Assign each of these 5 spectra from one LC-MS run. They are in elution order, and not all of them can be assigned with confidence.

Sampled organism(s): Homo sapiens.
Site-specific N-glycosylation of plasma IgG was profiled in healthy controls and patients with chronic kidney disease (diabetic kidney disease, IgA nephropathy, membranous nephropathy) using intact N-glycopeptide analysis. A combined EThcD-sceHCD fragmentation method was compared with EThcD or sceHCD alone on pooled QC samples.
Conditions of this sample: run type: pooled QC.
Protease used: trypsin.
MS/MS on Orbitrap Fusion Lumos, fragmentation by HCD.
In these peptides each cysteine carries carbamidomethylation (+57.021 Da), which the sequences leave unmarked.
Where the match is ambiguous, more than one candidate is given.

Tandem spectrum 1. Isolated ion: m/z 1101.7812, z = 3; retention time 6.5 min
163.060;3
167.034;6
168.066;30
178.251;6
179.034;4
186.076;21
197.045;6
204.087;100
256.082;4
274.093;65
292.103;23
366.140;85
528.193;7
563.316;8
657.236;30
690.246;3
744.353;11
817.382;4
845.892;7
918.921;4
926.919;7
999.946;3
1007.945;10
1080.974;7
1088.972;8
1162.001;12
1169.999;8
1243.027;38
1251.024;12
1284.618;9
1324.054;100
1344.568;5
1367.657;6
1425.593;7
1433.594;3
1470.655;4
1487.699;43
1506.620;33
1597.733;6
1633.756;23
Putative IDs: no reliable match

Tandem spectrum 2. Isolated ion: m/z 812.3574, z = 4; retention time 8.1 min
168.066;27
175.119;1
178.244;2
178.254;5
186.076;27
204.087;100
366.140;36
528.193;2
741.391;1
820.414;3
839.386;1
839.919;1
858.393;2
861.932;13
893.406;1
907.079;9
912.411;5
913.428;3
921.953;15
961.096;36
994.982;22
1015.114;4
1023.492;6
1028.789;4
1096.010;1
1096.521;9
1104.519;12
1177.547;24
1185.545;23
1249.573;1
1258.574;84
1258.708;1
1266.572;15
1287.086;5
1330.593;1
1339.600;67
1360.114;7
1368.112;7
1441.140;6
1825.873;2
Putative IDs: unassigned

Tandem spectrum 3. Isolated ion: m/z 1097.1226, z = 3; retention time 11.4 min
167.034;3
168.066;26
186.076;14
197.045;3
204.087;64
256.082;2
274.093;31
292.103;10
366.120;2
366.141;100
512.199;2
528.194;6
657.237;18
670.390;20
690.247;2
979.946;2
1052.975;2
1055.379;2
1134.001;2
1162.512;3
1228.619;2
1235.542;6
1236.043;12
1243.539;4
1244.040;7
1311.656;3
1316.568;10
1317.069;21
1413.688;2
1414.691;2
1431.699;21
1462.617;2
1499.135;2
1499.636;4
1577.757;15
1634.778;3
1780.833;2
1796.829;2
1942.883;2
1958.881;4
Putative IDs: unassigned

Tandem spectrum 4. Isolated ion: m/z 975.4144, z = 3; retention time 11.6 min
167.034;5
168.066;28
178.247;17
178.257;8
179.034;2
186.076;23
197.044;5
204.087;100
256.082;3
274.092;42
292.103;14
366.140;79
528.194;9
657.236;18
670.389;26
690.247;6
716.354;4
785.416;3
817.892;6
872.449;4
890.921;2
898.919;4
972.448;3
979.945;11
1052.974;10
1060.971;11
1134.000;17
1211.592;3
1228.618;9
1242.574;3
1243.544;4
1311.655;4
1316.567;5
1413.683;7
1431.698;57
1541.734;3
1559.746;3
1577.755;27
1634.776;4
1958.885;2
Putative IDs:
  EN(+1694.60)ISDPTSPLR with an M+1 precursor (0.90)
Calculated mass: 2922.2123 Da
Bond coverage: 3 of 10
Protein: Immunoglobulin J chain (JCHAIN, P01591)
What each peak is: HexNAc 204.087, HexHexNAc 366.140, Y1 1431.698, NeuAc-H2O 274.092, HexNAc-2H2O 168.066, Y1+Fuc 1577.755, y6 670.389, HexNAc-H2O 186.076, HexHexNAcNeuAc 657.236, NeuAc 292.103, Y5++ 1060.971, Y4++ 979.945, Hex2HexNAc 528.194, Y0 1228.618, Y2++ 817.892, Y3++ 898.919, y8 872.449, Y2 1634.776, Y1++ 716.354, y7 785.416, Y2+Fuc++ 890.921, Y4 1958.885

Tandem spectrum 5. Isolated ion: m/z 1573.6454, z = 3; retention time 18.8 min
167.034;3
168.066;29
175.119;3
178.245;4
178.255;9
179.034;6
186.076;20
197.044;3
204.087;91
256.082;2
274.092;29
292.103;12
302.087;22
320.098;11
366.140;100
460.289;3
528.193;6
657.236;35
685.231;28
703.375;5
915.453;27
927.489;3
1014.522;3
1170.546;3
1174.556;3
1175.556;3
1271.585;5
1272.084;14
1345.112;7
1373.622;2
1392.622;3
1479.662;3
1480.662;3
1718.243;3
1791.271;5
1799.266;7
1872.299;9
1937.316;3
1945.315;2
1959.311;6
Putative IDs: no peptide assigned